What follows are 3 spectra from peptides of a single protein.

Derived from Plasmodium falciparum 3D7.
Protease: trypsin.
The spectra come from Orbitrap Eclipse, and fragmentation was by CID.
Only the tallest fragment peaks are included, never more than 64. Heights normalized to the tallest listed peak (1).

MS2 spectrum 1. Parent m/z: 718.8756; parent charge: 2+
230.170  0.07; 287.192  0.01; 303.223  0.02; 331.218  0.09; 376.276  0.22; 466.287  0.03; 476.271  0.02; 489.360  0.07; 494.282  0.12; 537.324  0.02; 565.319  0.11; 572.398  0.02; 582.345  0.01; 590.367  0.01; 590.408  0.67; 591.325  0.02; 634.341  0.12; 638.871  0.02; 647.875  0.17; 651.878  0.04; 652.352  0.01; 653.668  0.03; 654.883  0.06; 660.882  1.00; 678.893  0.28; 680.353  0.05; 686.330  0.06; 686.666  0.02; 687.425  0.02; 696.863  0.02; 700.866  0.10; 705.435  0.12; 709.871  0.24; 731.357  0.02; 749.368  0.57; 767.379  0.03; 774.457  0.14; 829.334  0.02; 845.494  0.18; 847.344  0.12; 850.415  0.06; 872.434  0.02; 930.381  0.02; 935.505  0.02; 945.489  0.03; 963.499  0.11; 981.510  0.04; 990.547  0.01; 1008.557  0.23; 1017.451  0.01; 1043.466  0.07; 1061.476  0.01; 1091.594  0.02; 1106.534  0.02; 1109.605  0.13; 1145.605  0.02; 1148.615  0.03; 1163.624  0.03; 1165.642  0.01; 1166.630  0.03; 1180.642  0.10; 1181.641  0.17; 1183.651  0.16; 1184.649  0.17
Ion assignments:
y1 +K[TMT6plex]: 376.276
y2 +I: 489.360
y3 +T: 590.408
y4 +D: 705.435
y5 +S[Phospho]: 872.434
y7 +YA: 1106.534
b1 +[TMT6plex]-T: 331.218
b2 +Y: 494.282
b3 +A: 565.319
b5 +S[Phospho]D: 847.344
b7 +TI: 1061.476
y3-H2O: 572.398
y4-H2O: 687.425
y5-H3PO4: 774.457
y6-H3PO4: 845.494
y7-H3PO4: 1008.557
b2-H2O: 476.271
b4-H3PO4: 634.341
b5-H3PO4: 749.368
b5-H2O: 829.334
b6-H3PO4: 850.415
b6-H2O: 930.381
b7-H3PO4: 963.499
b7-H2O: 1043.466
a1: 303.223
a2: 466.287
a3: 537.324
parent-H2O²⁺: 709.871
intact tag: 230.170
Interpretation: [TMT6plex]-TYAS[Phospho]DTIK[TMT6plex] - secure, 99%

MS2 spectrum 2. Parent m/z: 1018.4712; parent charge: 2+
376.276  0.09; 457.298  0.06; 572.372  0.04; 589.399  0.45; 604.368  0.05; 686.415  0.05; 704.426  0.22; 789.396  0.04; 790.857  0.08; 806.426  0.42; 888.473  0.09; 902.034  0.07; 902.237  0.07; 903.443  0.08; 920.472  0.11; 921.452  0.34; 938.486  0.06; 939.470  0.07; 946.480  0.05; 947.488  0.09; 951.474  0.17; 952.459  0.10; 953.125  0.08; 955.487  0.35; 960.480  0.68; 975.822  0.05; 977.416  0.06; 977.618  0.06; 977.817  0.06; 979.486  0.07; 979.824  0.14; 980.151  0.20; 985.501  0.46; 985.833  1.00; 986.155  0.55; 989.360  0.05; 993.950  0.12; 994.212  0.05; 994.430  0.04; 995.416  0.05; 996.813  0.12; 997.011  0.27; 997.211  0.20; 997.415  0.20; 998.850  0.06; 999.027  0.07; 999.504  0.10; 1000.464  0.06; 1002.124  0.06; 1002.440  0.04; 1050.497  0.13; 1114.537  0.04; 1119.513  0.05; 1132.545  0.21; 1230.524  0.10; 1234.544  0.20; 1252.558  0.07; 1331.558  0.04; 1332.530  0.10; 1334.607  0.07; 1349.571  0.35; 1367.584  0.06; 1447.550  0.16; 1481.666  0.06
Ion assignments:
y1 +K[TMT6plex]: 376.276
y3 +GR: 589.399
y4 +D: 704.426
y8: 1230.524
b2 +[TMT6plex]-NL: 457.298
b3 +F: 604.368
b5 +SD: 806.426
b6 +D: 921.452
b7 +E: 1050.497
b9 +S[Phospho]D: 1332.530
b10 +D: 1447.550
y3-NH3: 572.372
y4-H2O: 686.415
y6-H3PO4: 888.473
y8-H3PO4: 1132.545
y10-H3PO4: 1334.607
y11-H3PO4: 1481.666
b5-NH3: 789.396
b6-H2O: 903.443
b8-H3PO4: 1119.513
b9-H3PO4: 1234.544
b10-H3PO4: 1349.571
Interpretation: [TMT6plex]-NLFSDDES[Phospho]DDGRK[TMT6plex] - secure, 99%

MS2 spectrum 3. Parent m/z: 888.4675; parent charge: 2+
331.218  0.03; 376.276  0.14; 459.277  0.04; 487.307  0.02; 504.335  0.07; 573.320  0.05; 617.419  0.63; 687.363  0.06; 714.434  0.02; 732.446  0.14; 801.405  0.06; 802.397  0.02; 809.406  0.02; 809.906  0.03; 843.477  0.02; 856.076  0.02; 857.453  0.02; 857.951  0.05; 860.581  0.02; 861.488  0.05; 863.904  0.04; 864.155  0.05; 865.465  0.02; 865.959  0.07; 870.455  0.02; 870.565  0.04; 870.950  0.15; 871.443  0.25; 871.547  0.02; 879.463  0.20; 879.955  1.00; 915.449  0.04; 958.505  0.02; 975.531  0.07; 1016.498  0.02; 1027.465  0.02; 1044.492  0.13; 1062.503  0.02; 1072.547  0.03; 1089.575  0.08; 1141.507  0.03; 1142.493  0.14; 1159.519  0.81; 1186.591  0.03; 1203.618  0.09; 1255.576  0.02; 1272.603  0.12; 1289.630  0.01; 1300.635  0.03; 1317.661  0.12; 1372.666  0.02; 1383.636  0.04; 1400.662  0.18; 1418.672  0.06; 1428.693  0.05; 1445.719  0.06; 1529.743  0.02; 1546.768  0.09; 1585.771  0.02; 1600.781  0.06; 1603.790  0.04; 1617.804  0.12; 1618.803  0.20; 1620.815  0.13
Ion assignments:
y1 +K[TMT6plex]: 376.276
y2 +Q: 504.335
y3 +L: 617.419
y4 +D: 732.446
y5 +E: 861.488
y6 +N: 975.531
y7 +N: 1089.575
y8 +N: 1203.618
y9 +N: 1317.661
y10 +Q: 1445.719
b1 +[TMT6plex]-T: 331.218
b2 +Q: 459.277
b3 +N: 573.320
b4 +N: 687.363
b5 +N: 801.405
b6 +N: 915.449
b7 +E: 1044.492
b8 +D: 1159.519
b9 +L: 1272.603
b10 +Q: 1400.662
y2-NH3: 487.307
y4-H2O: 714.434
y5-H2O: 843.477
y6-NH3: 958.505
y7-NH3: 1072.547
y8-NH3: 1186.591
y9-NH3: 1300.635
y10-NH3: 1428.693
b7-NH3: 1027.465
b8-H2O: 1141.507
b8-NH3: 1142.493
b9-NH3: 1255.576
b10-NH3: 1383.636
a7: 1016.498
a10: 1372.666
parent-H2O²⁺: 879.463
parent-NH3²⁺: 879.955
Interpretation: [TMT6plex]-TQNNNNEDLQK[TMT6plex] - secure, 99%

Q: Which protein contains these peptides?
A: Replication factor C subunit 1 (PF3D7_0219600, O96271).

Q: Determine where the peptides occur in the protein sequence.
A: NLFSDDESDDGRK (7-19), TQNNNNEDLQK (197-207), TYASDTIK (310-317).

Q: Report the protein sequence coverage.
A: A total of 32 of 904 residues (4%).